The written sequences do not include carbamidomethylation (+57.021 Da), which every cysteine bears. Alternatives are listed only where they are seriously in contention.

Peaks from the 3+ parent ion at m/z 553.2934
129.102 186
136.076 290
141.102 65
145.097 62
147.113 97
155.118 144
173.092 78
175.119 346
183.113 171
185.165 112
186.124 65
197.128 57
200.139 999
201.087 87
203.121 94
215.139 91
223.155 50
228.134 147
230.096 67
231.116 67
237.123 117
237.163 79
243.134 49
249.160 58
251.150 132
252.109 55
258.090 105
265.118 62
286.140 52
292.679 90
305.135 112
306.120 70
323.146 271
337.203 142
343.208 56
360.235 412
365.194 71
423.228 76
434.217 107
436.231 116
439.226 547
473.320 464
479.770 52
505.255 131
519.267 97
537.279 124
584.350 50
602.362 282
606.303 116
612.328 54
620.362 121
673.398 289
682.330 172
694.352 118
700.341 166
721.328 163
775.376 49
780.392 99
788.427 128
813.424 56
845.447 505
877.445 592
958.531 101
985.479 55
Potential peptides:
- ANHLTYLGDAEIGKR, probability 0.99
Monoisotopic mass: 1656.8584 Da
Mass error: +0.0 ppm
Matched intensity: 55%
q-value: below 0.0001
Protein: Bifunctional protein GlmU (glmU, B6EHG2)
Protein positions: 358-372
Residues the ladder does not order: A1-H3, G13-K14
Peak assignments: 175.119 (y_1), 360.235 (y_3), 473.320 (y_4), 237.163 (y_4++), 602.362 (y_5), 673.398 (y_6), 337.203 (y_6++), 788.427 (y_7), 845.447 (y_8), 423.228 (y_8++), 958.531 (y_9), 479.770 (y_9++), 323.146 (b_3), 436.231 (b_4), 537.279 (b_5), 700.341 (b_6), 813.424 (b_7), 985.479 (b_9), 343.208 (y_3-NH3), 584.350 (y_5-H2O), 292.679 (y_5-H2O++), 305.135 (b_3-H2O), 306.120 (b_3-NH3), 519.267 (b_5-H2O), 682.330 (b_6-H2O), 173.092 (int AE-CO), 186.124 (int GK), 197.128 (int LT-H2O), 201.087 (int AE), 215.139 (int LT), 223.155 (int HL-CO), 237.123 (int TY-CO), 243.134 (int EI), 251.150 (int HL), 252.109 (int NH), 265.118 (int TY), 286.140 (int LGD), 136.076 (imm. Y)
Looks chimeric with: INHTVELEDTACVR, 3+, precursor 552.94. Ions: 228.134 (b_2), 365.194 (b_3), 434.217 (y_3), 505.255 (y_4), 606.303 (y_5), 694.352 (b_6), 721.328 (y_6)

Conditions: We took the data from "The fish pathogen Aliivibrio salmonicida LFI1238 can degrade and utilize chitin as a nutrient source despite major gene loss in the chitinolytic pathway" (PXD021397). Species of origin: Aliivibrio salmonicida LFI1238. Conditions of this sample: strain: LFI1238; medium: minimal medium with 1% beta-chitin as sole carbon source; time: mid-exponential phase. Cleavage enzyme: trypsin. Spectra were recorded on Q Exactive using HCD fragmentation.